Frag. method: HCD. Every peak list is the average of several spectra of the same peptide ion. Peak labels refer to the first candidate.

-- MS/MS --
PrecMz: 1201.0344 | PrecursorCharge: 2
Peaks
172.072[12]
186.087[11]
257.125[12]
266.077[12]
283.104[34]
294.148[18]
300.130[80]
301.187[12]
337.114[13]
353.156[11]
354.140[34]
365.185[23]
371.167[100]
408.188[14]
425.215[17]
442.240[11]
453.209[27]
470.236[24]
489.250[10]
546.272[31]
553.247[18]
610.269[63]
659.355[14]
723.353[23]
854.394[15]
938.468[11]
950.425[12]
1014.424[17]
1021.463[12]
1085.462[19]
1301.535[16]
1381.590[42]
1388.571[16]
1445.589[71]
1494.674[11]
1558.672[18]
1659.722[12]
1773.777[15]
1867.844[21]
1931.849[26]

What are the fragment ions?
b2 (172.072); internal GQ (186.087); internal GQA (257.125); b3-NH3 (283.104); y2 (294.148); b3 (300.130); y3-CH4SO (301.187); b4-H2O (353.156); b4-NH3 (354.140); y3 (365.185); b4 (371.167); a5 (442.240); b5-NH3 (453.209); b5 (470.236); y5-CH4SO (489.250); y6-CH4SO (546.272); y5 (553.247); y6 (610.269); y7-CH4SO (659.355); y7 (723.353); y8 (854.394); b10-H2O (938.468); y9-CH4SO (950.425); y9 (1014.424); y10-CH4SO (1021.463); y10 (1085.462); y12 (1301.535); y14-CH4SO (1381.590); y13 (1388.571); y14 (1445.589); y15-CH4SO (1494.674); y15 (1558.672); y16 (1659.722); y17 (1773.777); y19-CH4SO (1867.844); y19 (1931.849)

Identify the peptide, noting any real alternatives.
NGQAVGTNTIGSSEAC[Carbamidomethyl]MLGGMAM[Oxidation]K (confidence 0.98)